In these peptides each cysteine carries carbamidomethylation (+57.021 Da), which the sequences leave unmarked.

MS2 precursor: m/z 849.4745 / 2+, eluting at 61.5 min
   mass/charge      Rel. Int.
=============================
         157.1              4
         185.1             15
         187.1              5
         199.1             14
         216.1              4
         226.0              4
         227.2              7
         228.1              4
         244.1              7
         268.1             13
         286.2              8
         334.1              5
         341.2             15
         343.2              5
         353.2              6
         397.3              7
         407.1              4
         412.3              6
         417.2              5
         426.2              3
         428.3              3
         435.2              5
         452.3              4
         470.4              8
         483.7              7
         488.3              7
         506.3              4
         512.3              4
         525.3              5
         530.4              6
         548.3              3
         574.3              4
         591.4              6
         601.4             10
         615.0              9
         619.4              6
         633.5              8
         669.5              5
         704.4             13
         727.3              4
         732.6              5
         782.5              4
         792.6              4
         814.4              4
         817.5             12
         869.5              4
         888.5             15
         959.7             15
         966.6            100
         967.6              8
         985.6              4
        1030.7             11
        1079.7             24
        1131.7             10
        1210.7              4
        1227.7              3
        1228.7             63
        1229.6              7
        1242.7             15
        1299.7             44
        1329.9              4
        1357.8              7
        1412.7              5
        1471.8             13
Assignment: IATLGYLPTQQDVLR(+10)
Certainty: 99%
Calculated mass: 1696.9387 Da
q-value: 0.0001
Species: Homo sapiens
Measured neutral mass: 1696.934 Da
Order taken from the database: I1-T3, T9-Q11, V13-R15
Peaks accounted for:
| m/z | ion |
|---|---|
| 157.1 | a2 |
| 185.1 | y1 or b2 |
| 268.1 | b3-H2O |
| 286.2 | b3 |
| 397.3 | y3 |
| 428.3 | a5 |
| 483.7 | y8++ |
| 512.3 | y4 |
| 591.4 | a6 |
| 601.4 | b6-H2O |
| 619.4 | b6 |
| 704.4 | a7 |
| 732.6 | b7 |
| 869.5 | y7 |
| 966.6 | y8 |
| 967.6 | y8 isotope |
| 1030.7 | a10 |
| 1079.7 | y9 |
| 1242.7 | y10 |
| 1299.7 | y11 |
| 1412.7 | y12 |

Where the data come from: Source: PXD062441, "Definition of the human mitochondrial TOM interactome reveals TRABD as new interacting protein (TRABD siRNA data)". The sample analysed here came from Homo sapiens. Experimental condition: strain: HEK293 Flp-In T-REx; material: whole cell lysate; medium: SILAC DMEM high glucose with 10% dialyzed FBS; time: 72 h after siRNA transfection; silac mix: TRABD siRNA versus non-targeting siRNA. The digestion used trypsin. MS2 spectra: HCD, acquired on Orbitrap Ascend. Fragment masses are of low resolution, good to about 0.5 m/z.